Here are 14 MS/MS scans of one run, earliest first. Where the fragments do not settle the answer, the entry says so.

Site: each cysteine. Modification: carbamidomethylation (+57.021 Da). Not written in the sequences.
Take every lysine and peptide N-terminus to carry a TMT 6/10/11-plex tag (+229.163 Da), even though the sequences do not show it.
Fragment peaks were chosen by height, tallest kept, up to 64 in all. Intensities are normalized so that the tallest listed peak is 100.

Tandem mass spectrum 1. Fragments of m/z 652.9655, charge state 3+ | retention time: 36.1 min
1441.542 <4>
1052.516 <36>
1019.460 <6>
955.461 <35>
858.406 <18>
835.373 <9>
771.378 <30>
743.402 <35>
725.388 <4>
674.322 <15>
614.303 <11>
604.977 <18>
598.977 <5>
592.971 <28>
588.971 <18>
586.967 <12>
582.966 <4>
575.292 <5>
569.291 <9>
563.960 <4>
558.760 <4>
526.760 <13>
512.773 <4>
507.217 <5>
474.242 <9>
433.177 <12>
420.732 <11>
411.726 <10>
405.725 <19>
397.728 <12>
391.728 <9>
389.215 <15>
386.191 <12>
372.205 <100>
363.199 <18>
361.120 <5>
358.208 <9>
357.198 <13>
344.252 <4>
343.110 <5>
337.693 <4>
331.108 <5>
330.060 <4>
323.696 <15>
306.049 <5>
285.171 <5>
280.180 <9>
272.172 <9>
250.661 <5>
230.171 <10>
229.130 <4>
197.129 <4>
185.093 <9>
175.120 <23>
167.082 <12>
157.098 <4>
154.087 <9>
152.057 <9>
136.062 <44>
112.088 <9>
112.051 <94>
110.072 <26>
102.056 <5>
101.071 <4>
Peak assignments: 101.071 immonium Q; 112.088 immonium R-NH3; 175.120 y1+; 230.171 whole tag; 250.661 b2++; 285.171 b3-H2O++; 337.693 b4++; 372.205 b5-H3PO4++; 420.732 b6-H3PO4++; 512.773 b8-H3PO4++; 526.760 y10-CH4SO++; 558.760 y10++; 674.322 y6-CH4SO+; 743.402 b5-H3PO4+; 771.378 y7-CH4SO+; 835.373 y7+; 858.406 y8-CH4SO+; 955.461 y9-CH4SO+; 1019.460 y9+; 1052.516 y10-CH4SO+
Possible peptides:
1. RNSSS[Phospho]PPSPSSM[Oxidation]NQR [0.80]
2. something else [0.20]

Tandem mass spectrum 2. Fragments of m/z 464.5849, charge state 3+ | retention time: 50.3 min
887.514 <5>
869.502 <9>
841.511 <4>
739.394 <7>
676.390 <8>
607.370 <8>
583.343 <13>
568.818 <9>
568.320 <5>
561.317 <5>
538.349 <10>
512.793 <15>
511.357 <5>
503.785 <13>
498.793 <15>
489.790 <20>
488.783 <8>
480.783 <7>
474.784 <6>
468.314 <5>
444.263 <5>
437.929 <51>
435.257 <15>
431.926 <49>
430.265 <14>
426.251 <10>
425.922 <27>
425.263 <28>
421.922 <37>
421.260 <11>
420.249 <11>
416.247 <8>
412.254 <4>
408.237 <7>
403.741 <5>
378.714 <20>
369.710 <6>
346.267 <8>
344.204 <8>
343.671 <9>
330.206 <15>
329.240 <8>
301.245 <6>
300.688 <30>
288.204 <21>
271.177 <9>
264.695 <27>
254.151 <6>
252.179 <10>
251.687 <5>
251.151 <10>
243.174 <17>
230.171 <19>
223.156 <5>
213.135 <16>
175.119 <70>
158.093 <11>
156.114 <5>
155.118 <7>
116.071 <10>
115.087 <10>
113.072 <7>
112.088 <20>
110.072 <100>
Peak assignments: 110.072 immonium H; 112.088 immonium R-NH3; 158.093 y1-NH3+; 175.119 y1+; 213.135 y3++; 223.156 internal LH-CO; 230.171 whole tag; 243.174 b2++; 251.151 internal LH; 271.177 y2-NH3+; 288.204 y2+; 300.688 b3++; 301.245 a1+; 329.240 b1+; 344.204 b4++; 378.714 b5-H3PO4++; 408.237 y3-NH3+; 425.263 y3+; 431.926 precursor-H3PO4+++; 435.257 b6-H3PO4++; 468.314 b2-NH3+; 503.785 b7-H3PO4++; 538.349 y4+; 583.343 b3-NH3+; 607.370 y5-H3PO4+; 869.502 b6-H3PO4+
Possible peptides:
1. VRDSS[Phospho]LHLR [0.95]
Modified residues: phosphorylation on S5 | Theoretical neutral mass: 1390.7285 Da | Mass error: +3.1 ppm

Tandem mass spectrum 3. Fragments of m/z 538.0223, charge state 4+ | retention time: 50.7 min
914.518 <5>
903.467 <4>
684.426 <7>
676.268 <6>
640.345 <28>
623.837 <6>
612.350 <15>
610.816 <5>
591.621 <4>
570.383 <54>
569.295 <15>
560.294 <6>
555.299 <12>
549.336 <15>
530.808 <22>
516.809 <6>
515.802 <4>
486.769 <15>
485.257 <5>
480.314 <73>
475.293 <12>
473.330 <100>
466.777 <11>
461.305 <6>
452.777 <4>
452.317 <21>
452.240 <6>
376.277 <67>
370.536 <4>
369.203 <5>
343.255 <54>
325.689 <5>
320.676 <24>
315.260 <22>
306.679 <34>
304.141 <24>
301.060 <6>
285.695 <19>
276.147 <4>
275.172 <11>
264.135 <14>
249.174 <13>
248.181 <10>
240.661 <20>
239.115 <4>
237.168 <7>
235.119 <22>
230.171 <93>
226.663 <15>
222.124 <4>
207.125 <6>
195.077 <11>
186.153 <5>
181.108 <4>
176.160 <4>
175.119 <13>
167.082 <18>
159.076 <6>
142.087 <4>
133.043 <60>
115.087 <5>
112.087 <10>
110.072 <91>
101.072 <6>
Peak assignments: 110.072 immonium H; 133.043 immonium C(cam); 207.125 internal PH-CO; 230.171 whole tag; 235.119 internal PH; 237.168 y2++; 239.115 internal HT; 240.661 b2++; 285.695 y3++; 315.260 a1+; 320.676 b3++; 343.255 b1+; 369.203 b4++; 376.277 y1+; 452.240 b6-H3PO4++; 452.317 a2+; 473.330 y2+; 480.314 b2+; 569.295 b8-H3PO4++; 570.383 y3+; 612.350 a3+; 640.345 b3+; 684.426 y4+; 903.467 b6-H3PO4+; 914.518 y6+
Possible peptides:
1. LHCPPS[Phospho]PHTENPPK [0.99]
Modified residues: phosphorylation on S6 | Theoretical neutral mass: 2148.0593 Da | Mass error: +0.4 ppm

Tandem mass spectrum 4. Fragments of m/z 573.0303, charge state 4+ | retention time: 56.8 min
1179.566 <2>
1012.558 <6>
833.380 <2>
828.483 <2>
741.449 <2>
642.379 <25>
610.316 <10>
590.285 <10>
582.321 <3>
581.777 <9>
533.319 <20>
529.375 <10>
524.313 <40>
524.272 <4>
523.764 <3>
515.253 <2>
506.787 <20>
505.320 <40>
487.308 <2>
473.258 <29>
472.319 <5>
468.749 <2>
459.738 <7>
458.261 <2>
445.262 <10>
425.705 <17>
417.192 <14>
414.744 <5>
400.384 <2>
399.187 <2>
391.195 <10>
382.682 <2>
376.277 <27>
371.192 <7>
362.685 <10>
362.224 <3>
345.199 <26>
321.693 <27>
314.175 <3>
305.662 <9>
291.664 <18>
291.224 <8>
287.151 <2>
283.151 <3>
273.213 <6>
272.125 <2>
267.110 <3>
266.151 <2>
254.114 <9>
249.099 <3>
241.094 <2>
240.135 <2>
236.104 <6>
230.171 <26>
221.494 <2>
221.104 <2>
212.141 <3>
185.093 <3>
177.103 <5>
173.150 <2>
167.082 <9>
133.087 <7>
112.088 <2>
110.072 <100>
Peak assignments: 110.072 immonium H; 167.082 internal PS-H2O; 185.093 internal PS; 230.171 whole tag; 249.099 internal HE-H2O; 254.114 internal PSS-H2O; 267.110 internal HE; 272.125 internal PSS; 305.662 b3++; 321.693 y3++; 345.199 b1+; 362.224 y4-H2O++; 362.685 b4++; 371.192 internal PSSV; 376.277 y1+; 382.682 b5-NH3++; 391.195 b5++; 414.744 y5++; 425.705 b6-H3PO4++; 445.262 a2+; 458.261 y6++; 473.258 b2+; 487.308 y2-H2O+; 505.320 y2+; 506.787 y7++; 582.321 a3+; 590.285 b9-H3PO4++; 610.316 b3+; 642.379 y3+; 741.449 y4+; 828.483 y5+; 1012.558 y7+; 1179.566 b9-H3PO4+
Possible peptides:
1. DQHNGS[Phospho]LTDPSSVHEK [0.95]
2. DQHNGSLT[Phospho]DPSSVHEK [0.05]
Modified residues: phosphorylation on S6 | Theoretical neutral mass: 2288.0840 Da | Mass error: +3.5 ppm

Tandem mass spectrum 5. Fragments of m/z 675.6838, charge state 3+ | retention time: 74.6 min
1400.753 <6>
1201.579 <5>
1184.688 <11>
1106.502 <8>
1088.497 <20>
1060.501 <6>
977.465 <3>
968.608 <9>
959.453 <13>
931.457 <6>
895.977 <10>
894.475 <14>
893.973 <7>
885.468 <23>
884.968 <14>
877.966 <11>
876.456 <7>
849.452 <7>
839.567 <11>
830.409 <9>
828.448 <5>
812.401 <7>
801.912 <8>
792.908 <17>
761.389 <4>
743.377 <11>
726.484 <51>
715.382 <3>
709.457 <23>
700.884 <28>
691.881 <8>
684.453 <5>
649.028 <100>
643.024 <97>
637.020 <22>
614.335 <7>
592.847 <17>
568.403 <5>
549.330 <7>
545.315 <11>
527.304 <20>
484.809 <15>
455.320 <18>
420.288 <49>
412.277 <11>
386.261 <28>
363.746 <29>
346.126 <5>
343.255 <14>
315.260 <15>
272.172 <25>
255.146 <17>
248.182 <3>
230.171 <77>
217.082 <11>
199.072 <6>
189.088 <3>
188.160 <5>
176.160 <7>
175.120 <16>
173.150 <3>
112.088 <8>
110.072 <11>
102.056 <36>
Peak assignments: 102.056 immonium E; 112.088 immonium R-NH3; 175.120 y1+; 189.088 internal ES-CO; 199.072 internal ES-H2O; 217.082 internal ES; 230.171 whole tag; 255.146 y2-NH3+; 272.172 y2+; 315.260 a1+; 343.255 b1+; 346.126 internal ESE; 363.746 y4++; 412.277 b2-H2O+; 420.288 y5++; 455.320 internal PK; 484.809 y6++; 527.304 b3-H2O+; 545.315 b3+; 549.330 y7++; 568.403 internal LPK; 592.847 y8++; 614.335 b4-H3PO4+; 643.024 precursor-H3PO4+++; 691.881 y10-H3PO4++; 709.457 y4-NH3+; 726.484 y4+; 743.377 b5-H3PO4+; 792.908 y12-H3PO4++; 828.448 b11-H3PO4++; 830.409 b6-H3PO4+; 839.567 y5+; 959.453 b7-H3PO4+; 968.608 y6+; 1088.497 b8-H3PO4+; 1184.688 y8+; 1201.579 b9-H3PO4+
Possible peptides:
1. ISDS[Phospho]ESEELPKPR [0.55]
2. IS[Phospho]DSESEELPKPR [0.45]

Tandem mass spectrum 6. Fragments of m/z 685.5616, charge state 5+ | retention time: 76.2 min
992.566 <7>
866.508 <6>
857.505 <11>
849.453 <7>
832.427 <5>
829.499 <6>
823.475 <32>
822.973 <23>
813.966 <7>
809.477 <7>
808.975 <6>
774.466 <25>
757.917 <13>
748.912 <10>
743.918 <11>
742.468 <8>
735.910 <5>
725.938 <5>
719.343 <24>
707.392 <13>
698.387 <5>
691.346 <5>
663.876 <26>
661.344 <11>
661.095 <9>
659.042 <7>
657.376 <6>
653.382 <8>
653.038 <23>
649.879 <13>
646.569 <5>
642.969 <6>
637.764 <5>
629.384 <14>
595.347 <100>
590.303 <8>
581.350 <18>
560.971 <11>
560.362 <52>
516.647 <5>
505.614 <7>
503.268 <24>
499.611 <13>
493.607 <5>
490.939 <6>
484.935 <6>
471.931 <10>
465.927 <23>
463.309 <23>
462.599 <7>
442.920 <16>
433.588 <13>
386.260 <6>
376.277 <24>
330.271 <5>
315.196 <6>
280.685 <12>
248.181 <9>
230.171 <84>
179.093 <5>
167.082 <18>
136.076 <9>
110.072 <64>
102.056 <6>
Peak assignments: 102.056 immonium E; 110.072 immonium H; 136.076 immonium Y; 230.171 whole tag; 280.685 y3++; 315.196 y4-H3PO4++; 376.277 y1+; 442.920 b8+++; 463.309 y2+; 471.931 b9+++; 503.268 b3+; 560.362 y3+; 590.303 b4+; 595.347 b7++; 629.384 y4-H3PO4+; 663.876 b8++; 691.346 a5+; 698.387 b9-H2O++; 707.392 b9++; 719.343 b5+; 725.938 y9-H3PO4++; 742.468 y5-H3PO4+; 748.912 b10-H3PO4++; 774.466 y10-H3PO4++; 829.499 y6-H3PO4+; 832.427 b6+; 866.508 y12-H3PO4++; 992.566 y7-H3PO4+
Possible peptides:
1. SADSELKHST[Phospho]PSPTKYSLS[Phospho]PSK [0.55]
2. SADSELKHSTPS[Phospho]PTKYSLS[Phospho]PSK [0.35]
3. SADSELKHS[Phospho]TPSPTKYSLS[Phospho]PSK [0.10]

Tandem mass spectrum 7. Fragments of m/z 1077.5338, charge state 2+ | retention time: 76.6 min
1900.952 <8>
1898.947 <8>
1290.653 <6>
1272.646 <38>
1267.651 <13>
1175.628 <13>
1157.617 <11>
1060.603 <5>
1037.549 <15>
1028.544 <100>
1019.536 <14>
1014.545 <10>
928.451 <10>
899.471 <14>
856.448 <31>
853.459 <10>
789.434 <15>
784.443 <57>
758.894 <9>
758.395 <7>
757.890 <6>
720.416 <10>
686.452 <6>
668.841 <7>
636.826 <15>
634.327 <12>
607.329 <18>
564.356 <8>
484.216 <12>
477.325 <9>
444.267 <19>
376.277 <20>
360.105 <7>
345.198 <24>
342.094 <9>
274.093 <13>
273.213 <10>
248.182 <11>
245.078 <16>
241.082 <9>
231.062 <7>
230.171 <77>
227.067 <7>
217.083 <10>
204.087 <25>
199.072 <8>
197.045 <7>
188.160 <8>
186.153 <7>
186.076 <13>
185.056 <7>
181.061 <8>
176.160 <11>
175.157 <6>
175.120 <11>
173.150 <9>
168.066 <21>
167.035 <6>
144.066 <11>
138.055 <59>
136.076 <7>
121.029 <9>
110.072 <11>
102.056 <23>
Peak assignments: 136.076 immonium Y; 230.171 whole tag; 231.062 internal DD; 345.198 b1+; 376.277 y1+; 444.267 b2+; 477.325 y2+; 484.216 internal PRDD; 564.356 y3+; 607.329 b3+; 634.327 y9++; 636.826 b9-H3PO4++; 668.841 y10-H3PO4++; 720.416 b4+; 784.443 y5+; 789.434 b5-H3PO4+; 856.448 y13-H3PO4++; 899.471 y6+; 1028.544 precursor-H3PO4++; 1157.617 b8-H3PO4+; 1267.651 y9+; 1272.646 b9-H3PO4+
Possible peptides:
1. DVYLS[Phospho]PRDDGYSTK [0.99]
Modified residues: phosphorylation on S5 | Theoretical neutral mass: 2153.0448 Da | Mass error: +3.8 ppm

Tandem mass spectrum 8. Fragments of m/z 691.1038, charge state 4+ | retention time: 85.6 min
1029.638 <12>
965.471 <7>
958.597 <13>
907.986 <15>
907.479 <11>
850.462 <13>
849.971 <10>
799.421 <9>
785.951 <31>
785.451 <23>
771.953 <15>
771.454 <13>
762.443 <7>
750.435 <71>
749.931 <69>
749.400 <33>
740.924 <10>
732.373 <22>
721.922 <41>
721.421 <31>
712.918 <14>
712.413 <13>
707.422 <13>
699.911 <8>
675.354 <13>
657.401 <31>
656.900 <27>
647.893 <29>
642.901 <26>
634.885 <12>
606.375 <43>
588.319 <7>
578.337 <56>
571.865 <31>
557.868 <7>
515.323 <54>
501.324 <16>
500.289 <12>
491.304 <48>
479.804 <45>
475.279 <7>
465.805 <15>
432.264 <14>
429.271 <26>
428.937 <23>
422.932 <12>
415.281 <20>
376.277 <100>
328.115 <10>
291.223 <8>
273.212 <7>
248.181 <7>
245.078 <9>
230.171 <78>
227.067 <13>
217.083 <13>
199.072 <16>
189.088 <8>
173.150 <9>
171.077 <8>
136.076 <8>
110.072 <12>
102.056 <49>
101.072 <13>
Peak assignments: 102.056 immonium E; 189.088 internal DT-CO; 199.072 internal DT-H2O; 217.083 internal DT; 227.067 internal ED-H2O; 230.171 whole tag; 245.078 internal ED; 376.277 y1+; 415.281 b3++; 479.804 b4++; 491.304 y2+; 515.323 b5++; 571.865 b6++; 578.337 y3+; 606.375 b7-H3PO4++; 656.900 b8-H3PO4++; 657.401 b8-H3PO4++ isotope; 675.354 y4-NH3+; 721.421 b9-H3PO4++; 721.922 b9-H3PO4++ isotope; 732.373 y5-NH3+; 749.400 y5+; 749.931 b10-H3PO4++; 750.435 b10-H3PO4++ isotope; 785.451 b11-H3PO4++; 785.951 b11-H3PO4++ isotope; 849.971 b12-H3PO4++; 907.479 b13-H3PO4++; 907.986 b13-H3PO4++ isotope; 958.597 b4+; 965.471 y7+; 1029.638 b5+
Possible peptides:
1. KLEEALS[Phospho]TEGAEDTGNSDK [0.90]
2. KLEEALST[Phospho]EGAEDTGNSDK [0.05]
Modified residues: phosphorylation on S7 | Theoretical neutral mass: 2760.3675 Da | Mass error: +6.7 ppm

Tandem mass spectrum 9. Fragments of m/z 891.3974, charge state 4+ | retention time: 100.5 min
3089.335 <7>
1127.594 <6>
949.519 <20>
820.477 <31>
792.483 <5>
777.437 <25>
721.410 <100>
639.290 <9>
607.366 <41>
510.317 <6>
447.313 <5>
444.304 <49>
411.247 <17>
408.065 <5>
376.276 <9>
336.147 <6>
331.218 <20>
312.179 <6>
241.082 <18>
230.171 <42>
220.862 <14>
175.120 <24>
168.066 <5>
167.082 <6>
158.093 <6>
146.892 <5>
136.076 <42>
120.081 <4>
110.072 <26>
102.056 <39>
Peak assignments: 102.056 immonium E; 110.072 immonium H; 120.081 immonium F; 136.076 immonium Y; 158.093 y1-NH3+; 175.120 y1+; 230.171 whole tag; 312.179 y2+; 331.218 b1+; 411.247 y3+; 444.304 b2+; 510.317 y4+; 607.366 b3+; 721.410 b4+; 777.437 y7-CH4SO+; 792.483 a5+; 820.477 b5+; 949.519 b6+
Possible peptides:
1. TLYNVEEEDNTPSTHFS[Phospho]PPSS[Phospho]PSM[Oxidation]VVHR [0.15]
2. TLYNVEEEDNT[Phospho]PSTHFSPPSS[Phospho]PSM[Oxidation]VVHR [0.10]
3. TLYNVEEEDNT[Phospho]PSTHFS[Phospho]PPSSPSM[Oxidation]VVHR [0.05]
4. TLYNVEEEDNTPSTHFS[Phospho]PPSSPS[Phospho]M[Oxidation]VVHR [0.05]
5. something else [0.65]

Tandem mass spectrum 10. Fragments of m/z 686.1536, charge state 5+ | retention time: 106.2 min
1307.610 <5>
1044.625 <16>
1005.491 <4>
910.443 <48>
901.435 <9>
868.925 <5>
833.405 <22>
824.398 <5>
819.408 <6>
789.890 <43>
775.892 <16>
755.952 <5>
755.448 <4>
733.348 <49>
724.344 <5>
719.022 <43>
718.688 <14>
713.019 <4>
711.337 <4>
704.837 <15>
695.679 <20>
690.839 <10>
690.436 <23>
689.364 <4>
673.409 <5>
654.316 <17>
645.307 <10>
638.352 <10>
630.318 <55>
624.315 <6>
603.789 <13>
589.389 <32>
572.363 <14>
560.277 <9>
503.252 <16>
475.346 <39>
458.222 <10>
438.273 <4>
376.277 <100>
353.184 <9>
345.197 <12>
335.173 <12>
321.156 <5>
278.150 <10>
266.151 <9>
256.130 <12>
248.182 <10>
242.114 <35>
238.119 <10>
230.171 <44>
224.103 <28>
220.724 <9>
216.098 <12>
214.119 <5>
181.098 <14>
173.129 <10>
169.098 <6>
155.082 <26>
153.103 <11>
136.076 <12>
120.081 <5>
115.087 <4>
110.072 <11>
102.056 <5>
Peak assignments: 120.081 immonium F; 155.082 internal PG; 169.098 internal PA; 214.119 internal NV; 216.098 internal TN; 224.103 internal PGS-H2O; 230.171 whole tag; 238.119 internal PAS-H2O; 242.114 internal PGS; 256.130 internal PAS; 266.151 internal PPA; 345.197 b1+; 353.184 internal PPAS; 376.277 y1+; 475.346 y2+; 503.252 b7++; 560.277 b9++; 572.363 y3-NH3+; 589.389 y3+; 603.789 b10++; 645.307 b11-H2O++; 654.316 b11++; 673.409 y4-NH3+; 690.436 y4+; 704.837 b12++; 724.344 b13-H2O++; 733.348 b13++; 755.448 y13++; 755.952 y13++ isotope; 789.890 b14++; 824.398 b15-H2O++; 833.405 b15++; 868.925 b16++; 910.443 b17-H3PO4++; 1005.491 b7+; 1044.625 y8+; 1307.610 b11+
Possible peptides:
1. DQGFRGDGGSTTGLSAT[Phospho]PPASLPGSLTNVK [0.98]
Modified residues: phosphorylation on T17 | Theoretical neutral mass: 3425.7234 Da | Mass error: +2.4 ppm

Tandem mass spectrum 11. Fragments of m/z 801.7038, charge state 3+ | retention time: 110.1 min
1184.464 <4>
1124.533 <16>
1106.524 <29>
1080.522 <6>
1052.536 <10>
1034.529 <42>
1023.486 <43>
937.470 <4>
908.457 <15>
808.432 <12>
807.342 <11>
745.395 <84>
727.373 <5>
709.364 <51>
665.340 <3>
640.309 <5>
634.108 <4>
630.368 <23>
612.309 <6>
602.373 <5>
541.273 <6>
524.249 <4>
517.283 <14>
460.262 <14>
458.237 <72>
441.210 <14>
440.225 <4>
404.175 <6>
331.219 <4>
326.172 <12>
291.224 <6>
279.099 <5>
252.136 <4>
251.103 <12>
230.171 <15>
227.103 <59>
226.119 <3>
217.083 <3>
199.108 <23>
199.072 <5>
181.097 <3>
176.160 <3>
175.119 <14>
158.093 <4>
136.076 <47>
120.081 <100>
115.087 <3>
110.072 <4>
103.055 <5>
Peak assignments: 120.081 immonium F; 136.076 immonium Y; 158.093 y1-NH3+; 175.119 y1+; 181.097 y3++; 199.072 internal DT-H2O; 199.108 internal PE-CO; 217.083 internal DT; 227.103 internal PE; 230.171 whole tag; 251.103 internal DY-CO; 279.099 internal DY; 326.172 internal PEV; 331.219 b1+; 404.175 y7++; 440.225 y4-H2O+; 441.210 y4-NH3+; 458.237 y4+; 460.262 b2+; 517.283 b3+; 541.273 y5-H3PO4+; 602.373 a4+; 612.309 y6-H3PO4+; 630.368 b4+; 709.364 y7-H3PO4+; 745.395 b5+; 807.342 y7+; 808.432 y8-H3PO4+; 908.457 b6+; 937.470 y9-H3PO4+; 1023.486 b7+; 1034.529 y10-H3PO4+; 1106.524 b8-H2O+; 1124.533 b8+
Possible peptides:
1. TEGLDYDTFPEVPAT[Phospho]PGER [0.99]
Modified residues: phosphorylation on T15 | Theoretical neutral mass: 2402.0882 Da | Mass error: +0.6 ppm

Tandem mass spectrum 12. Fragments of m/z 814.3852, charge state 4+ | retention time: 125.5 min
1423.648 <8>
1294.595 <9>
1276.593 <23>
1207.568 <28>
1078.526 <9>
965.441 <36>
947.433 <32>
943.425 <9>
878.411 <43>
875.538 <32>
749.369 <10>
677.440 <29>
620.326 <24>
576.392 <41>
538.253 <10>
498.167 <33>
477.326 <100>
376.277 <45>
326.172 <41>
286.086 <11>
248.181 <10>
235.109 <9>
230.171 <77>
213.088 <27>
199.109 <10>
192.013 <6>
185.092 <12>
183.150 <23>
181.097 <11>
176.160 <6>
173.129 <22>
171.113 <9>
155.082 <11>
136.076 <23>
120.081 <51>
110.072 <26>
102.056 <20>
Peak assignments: 102.056 immonium E; 120.081 immonium F; 171.113 internal PT-CO; 181.097 internal PT-H2O; 185.092 internal PD-CO; 199.109 internal PT; 213.088 internal PD; 230.171 whole tag; 235.109 internal SF; 326.172 internal DPI; 376.277 y1+; 477.326 y2+; 538.253 internal PDPID; 576.392 y3+; 620.326 b3+; 677.440 y4+; 749.369 b4+; 875.538 y6+; 878.411 b5+; 947.433 b6-H2O+; 965.441 b6+; 1078.526 b7+; 1207.568 b8+; 1276.593 b9-H2O+; 1294.595 b9+; 1423.648 b10-H2O+
Possible peptides:
1. QFDEESLESFSS[Phospho]M[Oxidation]PDPIDPTTVTK [0.45]
2. QFDEESLESFS[Phospho]SM[Oxidation]PDPIDPTTVTK [0.40]
3. QFDEESLES[Phospho]FSSM[Oxidation]PDPIDPTTVTK [0.10]

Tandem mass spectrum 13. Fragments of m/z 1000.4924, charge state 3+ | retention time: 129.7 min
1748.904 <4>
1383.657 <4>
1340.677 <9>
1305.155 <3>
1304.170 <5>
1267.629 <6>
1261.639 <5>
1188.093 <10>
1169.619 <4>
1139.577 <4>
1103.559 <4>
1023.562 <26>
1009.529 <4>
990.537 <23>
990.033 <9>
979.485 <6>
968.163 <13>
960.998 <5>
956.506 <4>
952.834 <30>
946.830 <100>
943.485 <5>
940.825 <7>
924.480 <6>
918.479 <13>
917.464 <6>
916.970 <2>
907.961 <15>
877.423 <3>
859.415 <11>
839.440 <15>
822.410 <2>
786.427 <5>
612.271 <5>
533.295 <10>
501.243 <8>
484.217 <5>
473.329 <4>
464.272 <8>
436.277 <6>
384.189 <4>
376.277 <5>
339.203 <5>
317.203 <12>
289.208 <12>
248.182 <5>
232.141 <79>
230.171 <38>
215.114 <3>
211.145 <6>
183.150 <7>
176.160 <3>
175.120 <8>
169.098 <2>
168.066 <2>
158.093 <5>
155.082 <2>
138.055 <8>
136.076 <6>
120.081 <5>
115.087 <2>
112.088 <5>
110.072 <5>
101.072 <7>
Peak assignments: 101.072 immonium Q; 112.088 immonium R-NH3; 120.081 immonium F; 158.093 y1-NH3+; 175.120 y1+; 215.114 y2-NH3+; 230.171 whole tag; 232.141 y2+; 289.208 a1+; 317.203 b1+; 339.203 internal PLQ; 436.277 a2+; 464.272 b2+; 484.217 y5-NH3+; 501.243 y5+; 533.295 b3-H3PO4+; 612.271 y6-NH3+; 822.410 y8-NH3+; 839.440 y8+; 924.480 y17-H2O++; 990.033 y18++; 1023.562 y10+; 1267.629 y12+
Possible peptides:
1. SFS[Phospho]M[Oxidation]QDLTLIRDEDALPLQGPDGR [0.90]
Modified residues: phosphorylation on S3 and oxidation on M4 | Theoretical neutral mass: 2998.4310 Da | Mass error: +8.1 ppm

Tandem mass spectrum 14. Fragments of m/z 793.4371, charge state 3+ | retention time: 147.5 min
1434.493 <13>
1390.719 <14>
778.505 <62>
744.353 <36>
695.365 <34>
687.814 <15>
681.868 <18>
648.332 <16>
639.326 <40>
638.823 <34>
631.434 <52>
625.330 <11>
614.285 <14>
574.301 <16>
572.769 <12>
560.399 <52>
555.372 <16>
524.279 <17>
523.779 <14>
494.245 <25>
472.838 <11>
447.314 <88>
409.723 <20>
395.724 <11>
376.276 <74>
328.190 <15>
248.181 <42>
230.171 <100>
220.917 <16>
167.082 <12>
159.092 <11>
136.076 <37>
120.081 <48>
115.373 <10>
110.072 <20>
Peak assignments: 120.081 immonium F; 136.076 immonium Y; 230.171 whole tag; 328.190 b4-H3PO4++; 376.276 y1+; 409.723 b5-H3PO4++; 447.314 y2+; 523.779 b7-H3PO4++; 524.279 b7-H3PO4++ isotope; 560.399 y3+; 572.769 b7++; 574.301 b8-H3PO4++; 614.285 b8-H2O++; 631.434 y4+; 638.823 b9-H3PO4++; 639.326 b9-H3PO4++ isotope; 687.814 b9++; 695.365 b10-H3PO4++; 744.353 b10++; 778.505 y5+
Possible peptides:
1. ARES[Phospho]YVETELIFALAK [0.99]
Modified residues: phosphorylation on S4 | Theoretical neutral mass: 2377.2700 Da | Mass error: +8.2 ppm

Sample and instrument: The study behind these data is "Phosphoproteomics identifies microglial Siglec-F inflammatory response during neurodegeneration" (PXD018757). The sample comes from Mus musculus. Phosphoproteomics of mouse models of neurodegeneration (CK-p25, 5XFAD, Tau P301S) in hippocampus and cortex, compared with wild-type or control mice. TMT-multiplexed peptides were enriched for phosphotyrosine, MAPK/CDK substrate motifs or global phosphopeptides. Sample details: method: TMT labelled, phosphopeptide enrichment, LC-MS/MS. Digest: trypsin. Precursor fragmentation: HCD.